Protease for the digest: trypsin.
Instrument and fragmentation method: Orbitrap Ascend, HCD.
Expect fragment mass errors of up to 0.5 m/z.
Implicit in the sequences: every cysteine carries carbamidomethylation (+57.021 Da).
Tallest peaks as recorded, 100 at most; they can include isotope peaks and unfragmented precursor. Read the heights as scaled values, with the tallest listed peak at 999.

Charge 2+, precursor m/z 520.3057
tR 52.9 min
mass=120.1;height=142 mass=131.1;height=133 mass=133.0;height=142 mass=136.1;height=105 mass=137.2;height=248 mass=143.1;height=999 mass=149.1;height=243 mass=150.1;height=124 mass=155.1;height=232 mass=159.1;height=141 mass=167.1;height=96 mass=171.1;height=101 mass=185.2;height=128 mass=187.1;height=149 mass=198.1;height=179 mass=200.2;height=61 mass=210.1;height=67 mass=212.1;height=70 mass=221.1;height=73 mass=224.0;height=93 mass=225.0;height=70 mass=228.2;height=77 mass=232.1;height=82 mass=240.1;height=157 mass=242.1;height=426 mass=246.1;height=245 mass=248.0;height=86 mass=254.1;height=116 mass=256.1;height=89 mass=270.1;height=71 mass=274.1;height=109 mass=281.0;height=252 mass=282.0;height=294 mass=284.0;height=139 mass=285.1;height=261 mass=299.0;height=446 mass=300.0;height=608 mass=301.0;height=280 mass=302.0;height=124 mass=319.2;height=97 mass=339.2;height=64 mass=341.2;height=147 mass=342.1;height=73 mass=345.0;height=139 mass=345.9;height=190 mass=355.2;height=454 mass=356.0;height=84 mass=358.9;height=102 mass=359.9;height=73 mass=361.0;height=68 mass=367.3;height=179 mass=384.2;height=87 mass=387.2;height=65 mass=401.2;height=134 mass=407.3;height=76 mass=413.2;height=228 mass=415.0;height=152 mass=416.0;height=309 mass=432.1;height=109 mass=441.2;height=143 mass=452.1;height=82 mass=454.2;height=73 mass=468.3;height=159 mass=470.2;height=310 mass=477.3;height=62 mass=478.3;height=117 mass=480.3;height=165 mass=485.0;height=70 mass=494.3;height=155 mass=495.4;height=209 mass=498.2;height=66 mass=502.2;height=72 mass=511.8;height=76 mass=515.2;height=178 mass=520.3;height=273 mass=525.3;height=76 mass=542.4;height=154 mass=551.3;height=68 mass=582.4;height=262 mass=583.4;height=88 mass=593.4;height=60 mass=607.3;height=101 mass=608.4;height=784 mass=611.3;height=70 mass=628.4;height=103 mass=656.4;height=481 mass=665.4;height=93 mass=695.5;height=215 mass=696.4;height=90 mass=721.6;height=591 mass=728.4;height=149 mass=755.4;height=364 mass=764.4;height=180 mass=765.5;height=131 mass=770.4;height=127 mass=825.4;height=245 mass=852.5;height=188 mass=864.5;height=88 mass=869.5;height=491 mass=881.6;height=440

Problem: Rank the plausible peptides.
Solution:
- ASCILQLVK[Label:13C(6)15N(2)]: 0.99

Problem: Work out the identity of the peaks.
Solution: 131.1 -> a2, 137.2 -> y1-H2O, 155.1 -> y1, 159.1 -> b2, 254.1 -> y2, 319.2 -> b3, 367.3 -> y3, 432.1 -> b4, 477.3 -> y4-H2O, 485.0 -> y8++, 495.4 -> y4, 608.4 -> y5, 721.6 -> y6, 881.6 -> y7